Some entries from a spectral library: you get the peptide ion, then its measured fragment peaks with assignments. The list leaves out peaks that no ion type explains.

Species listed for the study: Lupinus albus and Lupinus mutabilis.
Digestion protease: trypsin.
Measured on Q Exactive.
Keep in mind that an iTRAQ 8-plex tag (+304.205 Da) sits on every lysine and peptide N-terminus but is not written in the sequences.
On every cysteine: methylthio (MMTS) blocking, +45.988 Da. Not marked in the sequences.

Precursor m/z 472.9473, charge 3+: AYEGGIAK
(261.681 3.1) <y2 2+>, (293.115 5.5) <internal-YE>, (305.212 12.8) <intact tag>, (348.251 2.5) <a1>,
(376.249 37.6) <b1>, (451.317 100.0) <y1>, (511.317 5.1) <a2>, (522.354 48.7) <y2>,
(539.311 20.2) <b2>, (635.437 2.3) <y3>, (668.355 7.7) <b3>, (725.375 9.1) <b4>,
(749.479 3.9) <y5>, (782.397 55.2) <b5>, (867.484 2.9) <a6>, (895.484 3.5) <b6>
Confidence: 99%

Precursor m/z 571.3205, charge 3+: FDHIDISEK
(305.212 21.1) <intact tag>, (352.688 61.4) <b3 2+>, (366.178 3.9) <internal-DHI>, (409.231 7.5) <b4 2+>,
(451.317 79.0) <y1>, (457.741 7.3) <b5-H2O 2+>, (466.744 100.0) <b5 2+>, (523.286 4.9) <b6 2+>,
(557.793 4.6) <b7-H2O 2+>, (567.307 86.6) <b2>, (580.359 11.4) <y2>, (667.393 34.2) <y3>,
(676.370 10.1) <a3>, (686.355 4.6) <b3-H2O>, (704.362 39.9) <b3>, (780.475 12.0) <y4>,
(817.437 13.1) <b4>, (895.502 33.0) <y5>, (932.483 8.4) <b5>, (1008.578 4.7) <y6>
Confidence: 99%